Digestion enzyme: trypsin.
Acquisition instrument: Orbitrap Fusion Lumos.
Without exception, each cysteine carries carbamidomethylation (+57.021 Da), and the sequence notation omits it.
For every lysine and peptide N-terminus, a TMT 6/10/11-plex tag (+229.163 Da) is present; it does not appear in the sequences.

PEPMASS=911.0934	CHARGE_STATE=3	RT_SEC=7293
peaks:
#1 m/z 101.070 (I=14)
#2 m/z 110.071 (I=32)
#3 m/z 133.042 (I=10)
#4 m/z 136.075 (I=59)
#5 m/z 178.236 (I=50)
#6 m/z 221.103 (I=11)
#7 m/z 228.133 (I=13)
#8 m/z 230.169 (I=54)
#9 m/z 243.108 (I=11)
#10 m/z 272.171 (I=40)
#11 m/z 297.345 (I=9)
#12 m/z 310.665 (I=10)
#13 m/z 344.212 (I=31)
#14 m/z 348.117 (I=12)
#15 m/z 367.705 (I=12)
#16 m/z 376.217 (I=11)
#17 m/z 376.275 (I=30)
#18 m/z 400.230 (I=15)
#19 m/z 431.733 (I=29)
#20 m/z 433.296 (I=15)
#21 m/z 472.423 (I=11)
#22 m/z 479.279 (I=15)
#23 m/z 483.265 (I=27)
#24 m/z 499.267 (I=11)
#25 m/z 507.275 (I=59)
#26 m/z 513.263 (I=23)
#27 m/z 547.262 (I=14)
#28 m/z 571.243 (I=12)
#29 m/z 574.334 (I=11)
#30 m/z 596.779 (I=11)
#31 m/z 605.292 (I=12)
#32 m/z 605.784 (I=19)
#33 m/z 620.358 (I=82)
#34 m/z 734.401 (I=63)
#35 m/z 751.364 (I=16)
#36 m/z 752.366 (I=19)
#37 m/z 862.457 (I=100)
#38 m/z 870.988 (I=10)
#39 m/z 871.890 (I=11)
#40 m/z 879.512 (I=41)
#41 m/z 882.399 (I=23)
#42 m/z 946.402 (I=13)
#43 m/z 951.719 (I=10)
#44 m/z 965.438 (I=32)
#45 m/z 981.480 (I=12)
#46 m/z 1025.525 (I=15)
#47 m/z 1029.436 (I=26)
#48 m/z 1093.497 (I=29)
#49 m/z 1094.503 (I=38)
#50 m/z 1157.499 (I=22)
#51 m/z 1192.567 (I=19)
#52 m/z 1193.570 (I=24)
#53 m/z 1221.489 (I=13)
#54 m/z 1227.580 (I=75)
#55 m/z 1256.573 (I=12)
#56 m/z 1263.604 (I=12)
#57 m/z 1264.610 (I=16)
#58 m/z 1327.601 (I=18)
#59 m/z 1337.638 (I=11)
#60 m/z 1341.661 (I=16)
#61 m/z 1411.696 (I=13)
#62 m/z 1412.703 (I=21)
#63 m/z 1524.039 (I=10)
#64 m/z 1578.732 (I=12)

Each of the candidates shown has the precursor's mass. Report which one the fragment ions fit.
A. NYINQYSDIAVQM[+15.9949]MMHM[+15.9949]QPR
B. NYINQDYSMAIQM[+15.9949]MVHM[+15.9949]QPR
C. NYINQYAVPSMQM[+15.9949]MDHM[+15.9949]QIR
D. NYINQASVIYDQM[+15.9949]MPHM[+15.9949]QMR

A, that is, NYINQYSDIAVQM[+15.9949]MMHM[+15.9949]QPR. Count the b and y ions that match: 13 for A, 9 for B, 6 for C and 7 for D.

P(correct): 0.85
Also possible: NYINQYSDIAVQMM[+15.9949]MHM[+15.9949]QPR, 0.05
Peaks accounted for for the leading candidate: 101.070 (Imm-Q), 110.071 (Imm-H), 136.075 (Imm-Y), 228.133 (internal IN), 230.169 (cleaved tag), 243.108 (internal NQ), 272.171 (y2), 344.212 (b1), 400.230 (y3), 479.279 (a2), 483.265 (y4-CH4SO), 507.275 (b2), 547.262 (y4), 620.358 (b3), 734.401 (b4), 751.364 (y6-CH4SO), 862.457 (b5), 882.399 (y7-CH4SO), 946.402 (y7), 1025.525 (b6), 1029.436 (y8-CH4SO), 1157.499 (y9-CH4SO), 1221.489 (y9), 1227.580 (b8), 1256.573 (y10-CH4SO), 1327.601 (y11-CH4SO), 1411.696 (b10), 1412.703 (b10 isotope)